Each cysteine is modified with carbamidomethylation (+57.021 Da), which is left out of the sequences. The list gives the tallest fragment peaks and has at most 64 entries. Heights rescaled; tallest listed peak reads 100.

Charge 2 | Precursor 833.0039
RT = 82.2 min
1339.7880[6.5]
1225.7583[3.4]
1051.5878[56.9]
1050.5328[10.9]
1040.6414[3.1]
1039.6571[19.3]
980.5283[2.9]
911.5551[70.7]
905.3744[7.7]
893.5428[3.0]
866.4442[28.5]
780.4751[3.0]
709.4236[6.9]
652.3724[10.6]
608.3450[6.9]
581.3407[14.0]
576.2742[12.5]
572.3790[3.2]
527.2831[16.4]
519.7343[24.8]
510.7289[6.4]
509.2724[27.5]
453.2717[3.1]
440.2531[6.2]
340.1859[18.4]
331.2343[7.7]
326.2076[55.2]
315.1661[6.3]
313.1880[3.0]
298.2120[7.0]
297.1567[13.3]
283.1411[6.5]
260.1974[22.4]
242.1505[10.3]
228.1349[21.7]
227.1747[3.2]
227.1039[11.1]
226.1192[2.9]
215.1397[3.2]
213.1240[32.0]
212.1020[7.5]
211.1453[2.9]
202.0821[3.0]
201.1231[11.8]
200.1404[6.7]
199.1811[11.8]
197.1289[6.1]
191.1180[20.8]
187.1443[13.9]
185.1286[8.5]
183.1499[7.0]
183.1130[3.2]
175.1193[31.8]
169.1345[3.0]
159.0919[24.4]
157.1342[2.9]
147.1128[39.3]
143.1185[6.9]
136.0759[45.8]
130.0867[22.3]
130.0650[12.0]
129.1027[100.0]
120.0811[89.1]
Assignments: 147.1128 = y(1) +K; 260.1974 = y(2) +L; 331.2343 = y(3) +A; 572.3790 = y(5) +LQ; 911.5551 = y(8) +PEL; 1039.6571 = y(9) +K; 1225.7583 = y(11) +SV; 1339.7880 = y(12) +N; 213.1240 = b(2) +[+27.9949]-AI; 326.2076 = b(3) +L; 440.2531 = b(4) +N; 527.2831 = b(5) +S; 980.5283 = b(9); 129.1027 = y(1)-H2O; 130.0867 = y(1)-NH3; 893.5428 = y(8)-H2O; 509.2724 = b(5)-H2O; 608.3450 = b(6)-H2O; 185.1286 = a(2); 298.2120 = a(3); 297.1567 = internal LNS-H2O; 313.1880 = internal LQA; 315.1661 = internal LNS; 340.1859 = internal PEL; 453.2717 = internal PELL
Shortlist: {"[+27.9949]-AILNSVKPELLQALK": "good"}
Elemental formula: C76H133N19O22
Calculated monoisotopic mass: 1663.9873 Da
Precursor mass error: +3.6 ppm
Intensity explained: 48%
Precursor neutral mass: 1663.993 Da
Residues whose order the peaks leave open: A1-I2, P8-E9, L11-Q12

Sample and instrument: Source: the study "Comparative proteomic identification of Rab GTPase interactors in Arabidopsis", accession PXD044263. Material from Arabidopsis thaliana was analysed. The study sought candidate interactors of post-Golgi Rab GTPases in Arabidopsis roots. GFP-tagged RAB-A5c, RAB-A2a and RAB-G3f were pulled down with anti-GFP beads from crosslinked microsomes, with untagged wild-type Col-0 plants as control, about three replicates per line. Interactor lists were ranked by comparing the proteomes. Sample conditions: strain: Col-0; material: roots; treatment: naphthyl acetic acid; dose: 5 µM; time: 3 days after treatment (17 days growth); medium: 0.3x Murashige and Skoog, 1% sucrose, liquid; extract: anti-GFP co-immunoprecipitation of crosslinked microsomes. The digest was prepared with trypsin. The instrument was Q Exactive.